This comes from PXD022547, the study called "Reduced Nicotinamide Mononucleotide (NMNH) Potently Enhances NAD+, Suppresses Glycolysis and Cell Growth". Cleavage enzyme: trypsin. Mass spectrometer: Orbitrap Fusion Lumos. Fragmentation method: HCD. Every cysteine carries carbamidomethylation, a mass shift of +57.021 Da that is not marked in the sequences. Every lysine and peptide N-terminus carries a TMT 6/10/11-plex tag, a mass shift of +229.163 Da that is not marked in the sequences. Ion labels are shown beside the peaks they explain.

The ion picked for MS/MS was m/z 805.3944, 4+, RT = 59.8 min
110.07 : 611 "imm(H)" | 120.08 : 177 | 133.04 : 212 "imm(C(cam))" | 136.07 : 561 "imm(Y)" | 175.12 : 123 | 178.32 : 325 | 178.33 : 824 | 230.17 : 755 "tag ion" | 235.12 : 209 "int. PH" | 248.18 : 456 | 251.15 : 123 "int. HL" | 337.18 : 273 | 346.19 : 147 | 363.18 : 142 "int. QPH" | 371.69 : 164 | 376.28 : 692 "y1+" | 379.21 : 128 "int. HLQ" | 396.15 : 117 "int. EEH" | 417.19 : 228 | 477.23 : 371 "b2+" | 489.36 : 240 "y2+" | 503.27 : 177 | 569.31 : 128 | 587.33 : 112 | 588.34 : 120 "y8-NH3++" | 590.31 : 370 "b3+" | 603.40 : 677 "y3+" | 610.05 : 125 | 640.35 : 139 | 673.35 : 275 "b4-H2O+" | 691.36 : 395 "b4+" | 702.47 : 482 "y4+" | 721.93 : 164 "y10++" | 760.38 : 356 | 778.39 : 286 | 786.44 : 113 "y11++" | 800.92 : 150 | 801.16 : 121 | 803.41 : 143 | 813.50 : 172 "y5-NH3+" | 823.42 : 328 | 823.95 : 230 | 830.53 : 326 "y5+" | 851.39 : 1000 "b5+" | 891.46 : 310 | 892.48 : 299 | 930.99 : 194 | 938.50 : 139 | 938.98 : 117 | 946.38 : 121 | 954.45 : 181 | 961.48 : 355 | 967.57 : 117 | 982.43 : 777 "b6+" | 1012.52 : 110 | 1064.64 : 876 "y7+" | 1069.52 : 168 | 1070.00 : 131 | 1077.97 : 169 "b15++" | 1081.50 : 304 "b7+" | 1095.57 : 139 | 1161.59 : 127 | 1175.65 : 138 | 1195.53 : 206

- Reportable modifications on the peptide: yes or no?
  Modifications to report: none.

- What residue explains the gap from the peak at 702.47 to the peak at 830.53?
  Measured gap 128.06 versus residue mass 128.06: a match to glutamine (Q).

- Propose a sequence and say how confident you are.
  SCLTCMVNYCEEHLQPHQVNIK
Match confidence: high, 99%
Other possibilities: n/a